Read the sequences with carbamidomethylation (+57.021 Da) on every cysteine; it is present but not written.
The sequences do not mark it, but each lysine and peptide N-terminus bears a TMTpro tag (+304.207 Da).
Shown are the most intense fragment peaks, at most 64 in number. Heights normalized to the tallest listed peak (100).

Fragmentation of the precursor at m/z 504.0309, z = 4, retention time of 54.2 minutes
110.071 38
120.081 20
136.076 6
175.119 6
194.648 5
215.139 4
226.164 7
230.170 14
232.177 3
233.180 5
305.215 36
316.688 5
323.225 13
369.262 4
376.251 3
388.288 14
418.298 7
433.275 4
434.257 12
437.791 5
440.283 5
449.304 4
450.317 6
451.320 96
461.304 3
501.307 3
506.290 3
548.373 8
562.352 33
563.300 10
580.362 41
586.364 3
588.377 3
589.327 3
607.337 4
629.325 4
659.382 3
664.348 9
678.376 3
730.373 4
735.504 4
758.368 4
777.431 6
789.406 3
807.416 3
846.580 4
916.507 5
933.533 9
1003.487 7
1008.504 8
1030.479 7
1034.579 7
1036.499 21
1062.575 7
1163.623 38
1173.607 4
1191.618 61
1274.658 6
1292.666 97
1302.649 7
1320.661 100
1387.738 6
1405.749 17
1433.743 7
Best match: EETLREEELEK
Probability: 0.99
Modified residues: only the fixed ones | Chemical formula: C74[13C]14H147N17[15N]4O31 | Monoisotopic mass: 2012.0923 Da | Error: +1.1 ppm | Share of listed intensity explained: 68% | Backbone bonds with an ion: 10 of 10 | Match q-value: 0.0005 | Protein match: Small ribosomal subunit protein mS25 (Mrps25, Q4QR80) | Location: 110-120 | Precursor neutral mass: 2012.094 Da | Residues the ladder does not order: none
Peak labels: 215.139: int. TL, 226.164: y1++, 305.215: tag ion, 434.257: b1, 451.320: y1, 562.352: y2-H2O, 563.300: b2, 580.362: y2, 664.348: b3, 777.431: b4, 916.507: b5-NH3, 933.533: b5, 1034.579: a6, 1062.575: b6, 1163.623: a7, 1173.607: b7-H2O, 1191.618: b7, 1292.666: a8, 1302.649: b8-H2O, 1320.661: b8, 1405.749: a9, 1433.743: b9

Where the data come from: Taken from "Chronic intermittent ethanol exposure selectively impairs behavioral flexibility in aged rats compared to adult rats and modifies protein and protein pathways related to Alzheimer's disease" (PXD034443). Derived from Rattus norvegicus. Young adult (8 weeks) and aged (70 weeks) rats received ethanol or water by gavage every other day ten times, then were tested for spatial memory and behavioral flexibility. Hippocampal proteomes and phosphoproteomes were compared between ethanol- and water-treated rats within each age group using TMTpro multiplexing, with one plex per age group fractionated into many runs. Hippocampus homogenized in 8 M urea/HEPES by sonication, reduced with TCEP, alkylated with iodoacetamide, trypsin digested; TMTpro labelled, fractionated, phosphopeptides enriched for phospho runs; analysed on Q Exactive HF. Sample details: material: hippocampus; time: young adult (8 weeks old at start); tmt mix: ethanol gavage and water gavage rats; fraction: 5. Cleaved with trypsin. The instrument used was Q Exactive HF.